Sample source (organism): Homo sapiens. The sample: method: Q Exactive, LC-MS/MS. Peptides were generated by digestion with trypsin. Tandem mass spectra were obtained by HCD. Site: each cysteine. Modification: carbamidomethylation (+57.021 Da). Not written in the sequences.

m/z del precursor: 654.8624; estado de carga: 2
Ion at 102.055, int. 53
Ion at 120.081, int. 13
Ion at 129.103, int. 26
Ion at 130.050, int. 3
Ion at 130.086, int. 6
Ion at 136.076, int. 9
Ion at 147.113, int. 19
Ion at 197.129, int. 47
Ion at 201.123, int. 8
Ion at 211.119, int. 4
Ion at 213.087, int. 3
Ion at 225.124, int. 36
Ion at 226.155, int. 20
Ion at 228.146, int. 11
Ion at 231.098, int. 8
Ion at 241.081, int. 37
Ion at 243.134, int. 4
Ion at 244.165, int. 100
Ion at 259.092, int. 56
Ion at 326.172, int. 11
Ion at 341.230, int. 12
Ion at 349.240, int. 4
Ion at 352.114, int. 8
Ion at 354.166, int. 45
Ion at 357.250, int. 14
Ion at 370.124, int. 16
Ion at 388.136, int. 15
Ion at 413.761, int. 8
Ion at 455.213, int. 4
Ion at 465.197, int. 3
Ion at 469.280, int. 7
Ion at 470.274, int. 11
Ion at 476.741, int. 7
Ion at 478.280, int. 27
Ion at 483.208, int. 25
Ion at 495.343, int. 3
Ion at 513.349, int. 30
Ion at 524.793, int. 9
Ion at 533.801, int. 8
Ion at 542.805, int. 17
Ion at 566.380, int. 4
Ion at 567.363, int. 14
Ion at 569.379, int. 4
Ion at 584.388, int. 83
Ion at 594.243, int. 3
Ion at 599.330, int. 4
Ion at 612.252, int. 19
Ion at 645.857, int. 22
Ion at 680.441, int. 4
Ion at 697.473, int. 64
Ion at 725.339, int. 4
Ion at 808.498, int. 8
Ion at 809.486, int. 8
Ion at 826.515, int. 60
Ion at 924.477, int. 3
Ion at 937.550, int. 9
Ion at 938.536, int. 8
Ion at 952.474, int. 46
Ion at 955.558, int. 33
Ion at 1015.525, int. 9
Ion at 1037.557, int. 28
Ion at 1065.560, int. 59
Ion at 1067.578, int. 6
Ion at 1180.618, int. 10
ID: [Gln->pyro-Glu]-QLEEEIARLPK (99%)
Chemical formula: C58H97N15O19; Precursor error: +1.3 ppm; Intensity explained: 93%; Measured neutral mass: 1307.710 Da
Annotated peaks:
  147.113 y1
  244.165 y2
  357.250 y3
  513.349 y4
  584.388 y5
  697.473 y6
  349.240 y6^2
  826.515 y7
  413.761 y7^2
  955.558 y8
  478.280 y8^2
  542.805 y9^2
  225.124 b2
  354.166 b3
  483.208 b4
  612.252 b5
  725.339 b6
  952.474 b8
  476.741 b8^2
  1065.560 b9
  129.103 y1-H2O
  130.086 y1-NH3
  226.155 y2-H2O
  495.343 y4-H2O
  567.363 y5-NH3
  680.441 y6-NH3
  808.498 y7-H2O
  809.486 y7-NH3
  937.550 y8-H2O
  938.536 y8-NH3
  469.280 y8-H2O^2
  1067.578 y9-NH3
  533.801 y9-H2O^2
  465.197 b4-H2O
  594.243 b5-H2O
  197.129 a2
  326.172 a3
  455.213 a4
  924.477 a8
  1037.557 a9
  645.857 parent-H2O^2
  228.146 internal AR
  231.098 internal EE-CO
  241.081 internal EE-H2O
  243.134 internal LE
  259.092 internal EE
  341.230 internal IAR
  370.124 internal EEE-H2O
  388.136 internal EEE
  470.274 internal EIAR
  102.055 Imm-E